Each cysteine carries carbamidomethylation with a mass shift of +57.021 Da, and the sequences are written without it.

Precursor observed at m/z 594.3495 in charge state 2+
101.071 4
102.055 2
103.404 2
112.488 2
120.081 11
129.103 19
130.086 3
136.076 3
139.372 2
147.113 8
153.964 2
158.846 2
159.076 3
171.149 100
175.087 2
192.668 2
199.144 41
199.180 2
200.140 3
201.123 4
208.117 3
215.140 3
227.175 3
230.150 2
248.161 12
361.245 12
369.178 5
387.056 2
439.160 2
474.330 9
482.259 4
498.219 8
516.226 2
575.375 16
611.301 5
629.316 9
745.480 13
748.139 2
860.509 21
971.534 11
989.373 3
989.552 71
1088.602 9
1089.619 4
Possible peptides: {"VVQ(deam)DGITLITK": "99%"}
Modifications: deamidation on Q3 | Chemical formula: C53H94N12O18 | Monoisotopic mass: 1186.6809 Da | Error: +3.0 ppm | Share of listed intensity explained: 77% | From protein: X-ray repair cross-complementing protein 5 (XRCC5, P13010) | Stretches of unproven order: G5-I6
Peak identities: a(2) (171.149), y(9) (989.552), b(2) (199.144), y(8) (860.509), y(1)-H2O (129.103), y(5) (575.375), y(7) (745.480), y(2) (248.161), y(3) (361.245), y(9)-H2O (971.534), y(4) (474.330), y(1) (147.113), internal IT (215.140), y(1)-NH3 (130.086), internal LI (227.175), internal LI-CO (199.180), y(2)-H2O (230.150)

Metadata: Derived from Homo sapiens. Spectra were acquired by HCD fragmentation.